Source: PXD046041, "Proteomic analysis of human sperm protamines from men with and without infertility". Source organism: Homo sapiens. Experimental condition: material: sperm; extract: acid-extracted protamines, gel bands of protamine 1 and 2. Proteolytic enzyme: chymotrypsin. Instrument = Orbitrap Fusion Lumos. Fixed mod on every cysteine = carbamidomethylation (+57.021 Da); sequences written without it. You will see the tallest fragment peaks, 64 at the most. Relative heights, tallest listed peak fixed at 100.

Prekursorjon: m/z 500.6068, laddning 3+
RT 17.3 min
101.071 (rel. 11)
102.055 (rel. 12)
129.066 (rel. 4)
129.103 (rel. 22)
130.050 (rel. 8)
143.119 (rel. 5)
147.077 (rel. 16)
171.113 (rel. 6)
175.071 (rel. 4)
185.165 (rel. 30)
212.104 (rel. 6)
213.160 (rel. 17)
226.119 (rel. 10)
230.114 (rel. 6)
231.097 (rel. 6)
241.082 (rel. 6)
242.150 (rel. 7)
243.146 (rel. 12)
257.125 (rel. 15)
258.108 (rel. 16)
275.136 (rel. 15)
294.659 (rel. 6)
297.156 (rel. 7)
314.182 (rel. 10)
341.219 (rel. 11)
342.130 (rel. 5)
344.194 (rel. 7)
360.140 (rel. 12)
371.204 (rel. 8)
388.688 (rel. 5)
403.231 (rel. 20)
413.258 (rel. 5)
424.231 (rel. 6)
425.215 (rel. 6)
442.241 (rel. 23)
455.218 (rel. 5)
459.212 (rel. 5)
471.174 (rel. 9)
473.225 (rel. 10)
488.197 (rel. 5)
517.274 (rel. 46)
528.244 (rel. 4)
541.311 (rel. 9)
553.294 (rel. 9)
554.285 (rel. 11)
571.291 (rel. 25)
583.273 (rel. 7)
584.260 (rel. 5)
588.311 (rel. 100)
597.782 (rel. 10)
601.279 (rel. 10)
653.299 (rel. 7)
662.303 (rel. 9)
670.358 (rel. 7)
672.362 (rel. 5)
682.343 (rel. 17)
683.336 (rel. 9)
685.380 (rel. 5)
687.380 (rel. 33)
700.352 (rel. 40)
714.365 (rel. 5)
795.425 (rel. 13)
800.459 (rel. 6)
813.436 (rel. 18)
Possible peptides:
1) VLQTEELVANKQQ (prob. 99%)
Modifications: none; Elemental formula: C64H110N18O23; Calculated monoisotopic mass: 1498.7991 Da; Error: -0.4 ppm; Intensity explained: 76%; Measured neutral mass: 1498.799 Da; Specificity: one end was not made by the enzyme
Fragment ions: 101.071 imm Q, 102.055 imm E, 129.066 y1-H2O, 130.050 y1-NH3, 143.119 int(VA-CO), 147.077 y1, 171.113 int(VA), 185.165 a2, 212.104 int(QT-H2O), 213.160 b2, 230.114 int(QT), 231.097 int(TE), 242.150 int(LQ), 243.146 int(NK), 257.125 y2-H2O, 258.108 y2-NH3, 275.136 y2, 294.659 y5^2, 314.182 int(ANK), 341.219 b3, 342.130 int(TEE-H2O), 344.194 y6^2, 360.140 int(TEE), 371.204 int(NKQ), 403.231 y3, 442.241 int(ANKQ), 473.225 int(TEEL), 488.197 int(QTEE), 517.274 y4, 553.294 b5-H2O, 554.285 b5-NH3, 588.311 y5, 670.358 y6-NH3, 672.362 a6, 682.343 b6-H2O, 687.380 y6, 700.352 b6, 795.425 b7-H2O, 800.459 y7, 813.436 b7